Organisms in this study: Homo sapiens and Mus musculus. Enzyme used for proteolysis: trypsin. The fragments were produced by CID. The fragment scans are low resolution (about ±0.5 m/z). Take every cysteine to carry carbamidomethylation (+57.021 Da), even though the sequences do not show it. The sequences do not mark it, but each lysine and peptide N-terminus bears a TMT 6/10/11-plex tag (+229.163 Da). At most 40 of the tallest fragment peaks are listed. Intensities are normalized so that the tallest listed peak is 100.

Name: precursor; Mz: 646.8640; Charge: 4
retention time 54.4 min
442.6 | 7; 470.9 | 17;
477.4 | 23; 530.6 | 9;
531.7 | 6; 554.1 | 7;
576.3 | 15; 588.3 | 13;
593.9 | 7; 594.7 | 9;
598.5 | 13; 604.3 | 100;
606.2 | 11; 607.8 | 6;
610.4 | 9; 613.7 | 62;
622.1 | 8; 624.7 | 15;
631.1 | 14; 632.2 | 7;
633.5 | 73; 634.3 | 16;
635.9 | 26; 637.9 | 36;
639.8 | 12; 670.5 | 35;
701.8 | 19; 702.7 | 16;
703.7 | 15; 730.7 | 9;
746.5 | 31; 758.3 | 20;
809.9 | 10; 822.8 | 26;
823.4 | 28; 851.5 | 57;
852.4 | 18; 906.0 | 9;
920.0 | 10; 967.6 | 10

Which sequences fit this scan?
RTGETGVEETILEGHLGVTK
P(correct): 0.99

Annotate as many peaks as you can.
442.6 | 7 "y6++"; 470.9 | 17 "y7++";
477.4 | 23 "y2+"; 530.6 | 9 "b8++";
531.7 | 6 "?"; 554.1 | 7 "?";
576.3 | 15 "y3+"; 588.3 | 13 "?";
593.9 | 7 "?"; 594.7 | 9 "?";
598.5 | 13 "?"; 604.3 | 100 "y15+++";
606.2 | 11 "?"; 607.8 | 6 "?";
610.4 | 9 "?"; 613.7 | 62 "b15+++";
622.1 | 8 "?"; 624.7 | 15 "?";
631.1 | 14 "?"; 632.2 | 7 "?";
633.5 | 73 "y4+"; 634.3 | 16 "y4+ iso1";
635.9 | 26 "?"; 637.9 | 36 "?";
639.8 | 12 "?"; 670.5 | 35 "b17+++";
701.8 | 19 "b11++"; 702.7 | 16 "?";
703.7 | 15 "?"; 730.7 | 9 "?";
746.5 | 31 "y5+"; 758.3 | 20 "b12++";
809.9 | 10 "?"; 822.8 | 26 "?";
823.4 | 28 "b13++"; 851.5 | 57 "b14++";
852.4 | 18 "?"; 906.0 | 9 "y15++";
920.0 | 10 "b15++"; 967.6 | 10 "b16-H2O++"

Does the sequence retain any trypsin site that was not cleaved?
1, on the C-terminal side of R1.

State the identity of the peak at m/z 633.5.
m/z 633.5 represents y4+, namely the last 4 residues (GVTK), charge 1+.

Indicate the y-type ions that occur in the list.
y2, y3, y4, y5, y6, y7 and y15.